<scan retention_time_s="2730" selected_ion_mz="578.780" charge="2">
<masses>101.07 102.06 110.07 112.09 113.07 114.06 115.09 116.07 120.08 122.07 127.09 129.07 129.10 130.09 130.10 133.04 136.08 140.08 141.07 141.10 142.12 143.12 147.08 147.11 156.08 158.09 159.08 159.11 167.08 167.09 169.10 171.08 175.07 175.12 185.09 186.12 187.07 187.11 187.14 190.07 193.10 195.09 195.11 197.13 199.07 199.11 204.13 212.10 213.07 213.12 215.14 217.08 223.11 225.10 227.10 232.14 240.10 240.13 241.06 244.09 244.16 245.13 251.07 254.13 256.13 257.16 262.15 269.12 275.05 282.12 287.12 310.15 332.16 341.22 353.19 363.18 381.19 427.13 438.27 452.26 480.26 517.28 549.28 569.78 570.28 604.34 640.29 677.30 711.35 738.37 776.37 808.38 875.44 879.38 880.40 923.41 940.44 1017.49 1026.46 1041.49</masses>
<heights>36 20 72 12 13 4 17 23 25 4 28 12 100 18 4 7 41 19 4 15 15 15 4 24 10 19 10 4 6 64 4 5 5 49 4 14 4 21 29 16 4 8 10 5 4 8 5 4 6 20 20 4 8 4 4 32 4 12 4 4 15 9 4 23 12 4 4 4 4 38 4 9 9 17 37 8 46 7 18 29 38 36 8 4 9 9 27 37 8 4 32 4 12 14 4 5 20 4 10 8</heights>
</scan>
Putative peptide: [+57.0215]-HSVVC[+57.0215]PASSR
Reliability: low
Not ruled out: H[+57.0215]SVVC[+57.0215]PASSR [low]
Protein match: Lymphocyte antigen 6D (LY6D, Q14210); Residues: 34-43; Organism: Homo sapiens
Fragment annotation for the first candidate: 110.07 -> Imm-H; 112.09 -> Imm-R-NH3; 133.04 -> Imm-C(cam); 158.09 -> y1-NH3; 167.09 -> a1; 175.12 -> y1; 195.09 -> b1; 245.13 -> y2-NH3; 254.13 -> a2; 256.13 -> internal PAS; 262.15 -> y2; 282.12 -> b2; 332.16 -> y3-NH3; 353.19 -> a3; 363.18 -> b3-H2O; 381.19 -> b3; 452.26 -> a4; 480.26 -> b4; 517.28 -> y5; 569.78 -> precursor-H2O 2+; 640.29 -> b5; 677.30 -> y6; 776.37 -> y7; 808.38 -> b7; 875.44 -> y8

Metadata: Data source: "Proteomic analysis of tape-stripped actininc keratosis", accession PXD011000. Origin (species): Homo sapiens. Sample details: material: skin stratum corneum (tape strip); clinical group: actinic keratosis lesion. Proteins were proteolysed with trypsin. MS/MS on Q Exactive, fragmentation by HCD.